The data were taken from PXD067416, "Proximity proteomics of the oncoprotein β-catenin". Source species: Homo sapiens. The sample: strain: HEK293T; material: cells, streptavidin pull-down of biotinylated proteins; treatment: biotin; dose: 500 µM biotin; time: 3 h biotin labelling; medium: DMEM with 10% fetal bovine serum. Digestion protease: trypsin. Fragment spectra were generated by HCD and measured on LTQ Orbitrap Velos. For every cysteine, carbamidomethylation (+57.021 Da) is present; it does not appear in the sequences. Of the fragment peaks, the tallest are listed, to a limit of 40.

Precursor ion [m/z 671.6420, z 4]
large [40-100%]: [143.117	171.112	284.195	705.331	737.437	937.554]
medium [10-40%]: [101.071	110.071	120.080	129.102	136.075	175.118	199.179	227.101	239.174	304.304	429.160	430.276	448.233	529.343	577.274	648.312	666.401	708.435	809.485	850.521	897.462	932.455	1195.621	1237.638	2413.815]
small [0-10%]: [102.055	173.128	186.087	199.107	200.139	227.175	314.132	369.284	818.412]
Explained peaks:
175.118 → y1 +R
430.276 → y4 +LAA
529.343 → y5 +V
666.401 → y6 +H
737.437 → y7 +A
850.521 → y8 +I
937.554 → y9 +S
171.112 → b2 +AV
284.195 → b3 +L
143.117 → a2
199.107 → int(TP)
199.179 → int(LI-CO)
227.101 → int(PE)
227.175 → int(LI)
314.132 → int(PES)
429.160 → int(PESD)
708.435 → int(PIREVL)
102.055 → imm. E
110.071 → imm. H
Proposed peptides:
* AVLIPIREVLTPESDISIAHVLAAR (confidence 90%)
Monoisotopic mass: 2682.5432 Da | Bond coverage: 9 of 24 | Protein: Protein FAM98C (FAM98C, Q17RN3) | Residues: 258-282 | Species: Homo sapiens